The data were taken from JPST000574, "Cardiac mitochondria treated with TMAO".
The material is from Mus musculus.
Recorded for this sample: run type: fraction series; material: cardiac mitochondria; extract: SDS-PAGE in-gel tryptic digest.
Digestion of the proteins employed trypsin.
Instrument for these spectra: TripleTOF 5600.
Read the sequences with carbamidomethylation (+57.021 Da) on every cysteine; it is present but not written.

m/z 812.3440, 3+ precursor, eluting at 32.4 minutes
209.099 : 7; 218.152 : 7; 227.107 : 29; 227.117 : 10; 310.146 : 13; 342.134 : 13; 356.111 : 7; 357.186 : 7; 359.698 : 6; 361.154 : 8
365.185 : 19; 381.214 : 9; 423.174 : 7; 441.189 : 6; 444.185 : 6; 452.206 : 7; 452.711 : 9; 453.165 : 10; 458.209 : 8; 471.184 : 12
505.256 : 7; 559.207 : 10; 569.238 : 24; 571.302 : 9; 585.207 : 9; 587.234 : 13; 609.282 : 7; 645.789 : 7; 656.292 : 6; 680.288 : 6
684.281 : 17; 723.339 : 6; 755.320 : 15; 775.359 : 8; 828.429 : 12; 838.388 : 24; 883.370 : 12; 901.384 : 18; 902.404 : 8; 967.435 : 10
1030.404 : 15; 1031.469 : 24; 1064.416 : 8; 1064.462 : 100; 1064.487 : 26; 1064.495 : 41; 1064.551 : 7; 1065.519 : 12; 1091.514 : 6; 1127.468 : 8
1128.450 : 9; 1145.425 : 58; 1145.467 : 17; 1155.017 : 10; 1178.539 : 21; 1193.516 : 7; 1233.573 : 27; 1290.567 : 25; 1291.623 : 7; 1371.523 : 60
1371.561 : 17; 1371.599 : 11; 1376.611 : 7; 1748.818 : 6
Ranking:
  EPTMQWQEDPEPEDENVYAK, 90%
PTMs: none
Molecular formula: C105H151N25O40S
Mass error: -6.9 ppm
Explained intensity: 33%
Bond coverage: 9 of 19
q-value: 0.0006
Source protein: NADH dehydrogenase [ubiquinone] 1 beta subcomplex subunit 11, mitochondrial (Ndufb11, O09111)
Species: Mus musculus
Measured neutral mass: 2434.010 Da
Order not fixed by the main ion series: E1-P2, T3-Q7, E8-D9, D14-V17, A19-K20
Peak labels:
- y2, 218.152
- b2, 227.107
- b3-H2O, 310.146
- int. TMQ, 361.154
- y3, 381.214
- b4-H2O, 441.189
- int. WQE, 444.185
- int. PTMQ, 458.209
- b5-H2O, 569.238
- y11++, 645.789
- int. PEDENV, 684.281
- b6-H2O, 755.320
- y7, 838.388
- b7-H2O, 883.370
- b7, 901.384
- y8, 967.435
- y9, 1064.487
- b9-H2O, 1127.468
- b9-NH3, 1128.450
- b9, 1145.467
- y10, 1193.516
- y11, 1290.567
- b11, 1371.561